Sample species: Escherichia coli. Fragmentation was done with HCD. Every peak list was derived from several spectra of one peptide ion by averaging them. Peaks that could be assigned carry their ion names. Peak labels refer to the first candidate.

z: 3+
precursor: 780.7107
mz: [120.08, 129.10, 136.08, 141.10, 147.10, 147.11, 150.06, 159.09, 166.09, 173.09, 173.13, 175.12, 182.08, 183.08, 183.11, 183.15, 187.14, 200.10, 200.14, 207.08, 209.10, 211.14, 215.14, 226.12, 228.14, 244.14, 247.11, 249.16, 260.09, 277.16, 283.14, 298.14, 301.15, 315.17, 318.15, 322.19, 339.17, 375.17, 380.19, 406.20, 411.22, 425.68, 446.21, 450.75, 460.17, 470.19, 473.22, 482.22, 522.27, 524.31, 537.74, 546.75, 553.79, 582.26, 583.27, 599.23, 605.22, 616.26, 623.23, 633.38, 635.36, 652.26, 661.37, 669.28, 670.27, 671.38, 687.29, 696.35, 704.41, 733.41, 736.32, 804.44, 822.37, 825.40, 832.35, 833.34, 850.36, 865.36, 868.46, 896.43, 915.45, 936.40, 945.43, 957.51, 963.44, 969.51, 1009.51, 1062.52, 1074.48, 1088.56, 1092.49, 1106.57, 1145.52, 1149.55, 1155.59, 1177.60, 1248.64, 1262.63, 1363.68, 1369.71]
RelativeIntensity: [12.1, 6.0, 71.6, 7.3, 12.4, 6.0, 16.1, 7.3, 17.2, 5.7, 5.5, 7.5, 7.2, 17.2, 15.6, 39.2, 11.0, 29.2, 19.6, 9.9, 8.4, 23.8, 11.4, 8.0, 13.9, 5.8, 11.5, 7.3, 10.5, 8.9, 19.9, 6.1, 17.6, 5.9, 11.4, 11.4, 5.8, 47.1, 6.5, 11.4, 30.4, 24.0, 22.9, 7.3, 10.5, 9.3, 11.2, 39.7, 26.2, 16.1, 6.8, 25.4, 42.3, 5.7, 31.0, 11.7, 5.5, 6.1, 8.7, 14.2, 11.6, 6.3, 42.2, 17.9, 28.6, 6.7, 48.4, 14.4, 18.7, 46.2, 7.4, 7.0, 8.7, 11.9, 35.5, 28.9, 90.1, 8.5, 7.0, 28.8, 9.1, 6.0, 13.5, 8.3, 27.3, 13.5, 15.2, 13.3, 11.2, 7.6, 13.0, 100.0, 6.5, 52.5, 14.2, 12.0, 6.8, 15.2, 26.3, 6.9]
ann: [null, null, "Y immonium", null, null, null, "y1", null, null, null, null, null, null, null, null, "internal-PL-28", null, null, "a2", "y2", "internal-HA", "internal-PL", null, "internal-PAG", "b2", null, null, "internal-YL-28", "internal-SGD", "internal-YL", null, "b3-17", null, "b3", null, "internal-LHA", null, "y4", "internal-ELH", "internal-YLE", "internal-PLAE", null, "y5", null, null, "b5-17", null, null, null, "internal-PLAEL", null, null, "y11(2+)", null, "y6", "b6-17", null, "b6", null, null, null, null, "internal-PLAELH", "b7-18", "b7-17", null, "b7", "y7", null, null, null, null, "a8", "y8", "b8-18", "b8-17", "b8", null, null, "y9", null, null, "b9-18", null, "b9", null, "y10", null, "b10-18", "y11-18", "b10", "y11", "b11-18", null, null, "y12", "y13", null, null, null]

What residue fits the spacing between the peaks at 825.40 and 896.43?
The difference is 71.03, which corresponds to alanine (A), residue mass 71.04.

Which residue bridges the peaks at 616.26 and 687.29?
The separation is 71.03, consistent with alanine (A) at residue mass 71.04.

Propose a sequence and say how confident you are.
#1 QVSGDEAYLEAAPLAELHAPAGM | 99%

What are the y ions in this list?
y1, y2, y4, y5, y6, y7, y8, y9, y10, y11, y12 and y13.

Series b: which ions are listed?
b2, b3, b6, b7, b8, b9 and b10.